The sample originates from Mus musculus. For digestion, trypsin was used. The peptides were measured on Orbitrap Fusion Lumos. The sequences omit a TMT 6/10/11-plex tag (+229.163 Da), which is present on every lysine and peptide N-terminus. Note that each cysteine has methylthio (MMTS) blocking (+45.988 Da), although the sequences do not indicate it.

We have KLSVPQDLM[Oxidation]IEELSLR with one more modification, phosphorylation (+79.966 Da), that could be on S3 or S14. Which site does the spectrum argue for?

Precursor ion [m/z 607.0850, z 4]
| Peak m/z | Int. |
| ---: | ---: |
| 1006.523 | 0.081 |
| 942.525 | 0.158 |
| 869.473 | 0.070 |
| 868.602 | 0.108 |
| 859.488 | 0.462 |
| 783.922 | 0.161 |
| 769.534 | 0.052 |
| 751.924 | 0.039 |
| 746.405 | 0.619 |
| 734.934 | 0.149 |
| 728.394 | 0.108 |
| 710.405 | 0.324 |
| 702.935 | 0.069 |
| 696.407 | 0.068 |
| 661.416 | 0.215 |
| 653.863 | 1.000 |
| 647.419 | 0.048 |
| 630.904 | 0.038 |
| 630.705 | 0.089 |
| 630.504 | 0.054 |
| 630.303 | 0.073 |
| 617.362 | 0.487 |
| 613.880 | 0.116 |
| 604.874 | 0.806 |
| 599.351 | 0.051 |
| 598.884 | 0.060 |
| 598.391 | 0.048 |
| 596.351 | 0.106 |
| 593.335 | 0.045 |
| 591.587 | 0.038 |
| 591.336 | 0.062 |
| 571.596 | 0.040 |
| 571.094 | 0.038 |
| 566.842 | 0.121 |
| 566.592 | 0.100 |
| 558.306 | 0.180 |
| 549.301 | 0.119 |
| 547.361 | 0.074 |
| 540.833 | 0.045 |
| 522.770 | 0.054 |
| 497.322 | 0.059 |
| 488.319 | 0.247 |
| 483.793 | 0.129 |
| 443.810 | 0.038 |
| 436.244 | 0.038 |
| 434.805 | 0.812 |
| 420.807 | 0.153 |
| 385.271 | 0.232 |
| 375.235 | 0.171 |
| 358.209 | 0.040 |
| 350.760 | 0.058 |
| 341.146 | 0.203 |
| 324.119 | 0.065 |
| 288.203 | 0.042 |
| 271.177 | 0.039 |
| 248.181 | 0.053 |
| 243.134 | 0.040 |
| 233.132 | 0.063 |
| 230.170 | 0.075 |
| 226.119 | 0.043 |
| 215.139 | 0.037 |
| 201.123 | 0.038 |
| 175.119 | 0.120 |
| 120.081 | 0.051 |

Modified at S3: KLS[Phospho]VPQDLM[Oxidation]IEELSLR. With the modification on S3 there is a fit to y5 at 617.362, b7^2 at 653.863 and y6 at 746.405; with it on S14 there is not.

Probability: 0.99
Fragment assignments:
- 653.863: b7^2
- 434.805: b4-H3PO4^2
- 604.874: b7-H3PO4^2
- 746.405: y6
- 617.362: y5
- 859.488: y7
- 710.405: b8^2
- 488.319: y4
- 385.271: b3-H3PO4^2
- 661.416: b8-H3PO4^2
- 341.146: internal-PQD
- 375.235: y3
- 783.922: b9^2
- 942.525: y8-CH4SO
- 734.934: b9-H3PO4^2
- 483.793: b4^2
- 175.119: y1
- 728.394: y6-H2O
- 868.602: b4-H3PO4
- 596.351: b6^2
- 1006.523: y8
- 230.170: intact tag
- 547.361: b6-H3PO4^2
- 350.760: b2^2
- 769.534: b3-H3PO4
- 599.351: y5-H2O
- 226.119: internal-PQ
- 288.203: y2
- 243.134: internal-IE
- 358.209: y3-NH3
- 271.177: y2-NH3
- 201.123: internal-LS
- 215.139: internal-IE-CO